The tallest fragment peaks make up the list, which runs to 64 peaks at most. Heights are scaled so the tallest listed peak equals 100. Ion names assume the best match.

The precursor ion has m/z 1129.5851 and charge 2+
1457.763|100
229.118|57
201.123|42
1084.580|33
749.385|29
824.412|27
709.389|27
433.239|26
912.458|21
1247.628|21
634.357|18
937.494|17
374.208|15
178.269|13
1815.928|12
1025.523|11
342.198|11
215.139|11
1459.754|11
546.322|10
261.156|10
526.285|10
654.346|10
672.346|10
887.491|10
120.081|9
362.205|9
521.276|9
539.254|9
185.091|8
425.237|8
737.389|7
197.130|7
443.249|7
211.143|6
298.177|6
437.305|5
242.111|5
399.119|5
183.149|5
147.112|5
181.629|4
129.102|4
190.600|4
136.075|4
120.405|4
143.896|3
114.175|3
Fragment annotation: y1 +K 147.11 | y2 +N 261.16 | y3 +T 362.21 | y4 +A 433.24 | y5 +I 546.32 | y6 +Y 709.39 | y7 +D 824.41 | y8 +L 937.49 | y9 +F 1084.58 | y10 +Y 1247.63 | y12 +PL 1457.76 | y16 1815.93 | b2 +DI 229.12 | b3 +L 342.20 | b4 +T 443.25 | b7 +TGA 672.35 | y1-H2O 129.10 | b4-H2O 425.24 | b5-H2O 526.29 | b7-H2O 654.35 | a2 201.12 | internal PL-CO 183.15 | internal LT-H2O 197.13 | internal PL 211.14 | internal LT 215.14 | internal PLY 374.21 | internal PLYF 521.28 | internal PLYFL 634.36 | internal PLYFLD 749.39 | immonium F 120.08 | immonium Y 136.08
Potential peptides:
  DILTTGAEPLYFLDYIATNK | very high, 99%
Molecular formula: C105H160N22O33 | Matched intensity: 81% | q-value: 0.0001 | Peptide ends: one end was not made by the enzyme | Order taken from the database: D1-I2, T5-A7, P9-L10

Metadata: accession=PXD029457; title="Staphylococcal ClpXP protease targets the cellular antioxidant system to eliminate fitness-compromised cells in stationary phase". The sample material stems from Staphylococcus aureus. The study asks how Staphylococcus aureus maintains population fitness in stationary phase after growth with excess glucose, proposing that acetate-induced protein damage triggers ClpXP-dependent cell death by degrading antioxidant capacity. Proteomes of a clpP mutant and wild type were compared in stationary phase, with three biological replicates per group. 100 µg protein reduced (DTT), alkylated (iodoacetamide), trypsin digested, C18 cleaned; 500 ng on 50 cm PepMap C18 nanoLC, 155 min gradient; Orbitrap Fusion Lumos DDA, HCD, MS1 120k, MS2 30k. Digestion of the proteins employed trypsin. Data acquired on Orbitrap Fusion Lumos.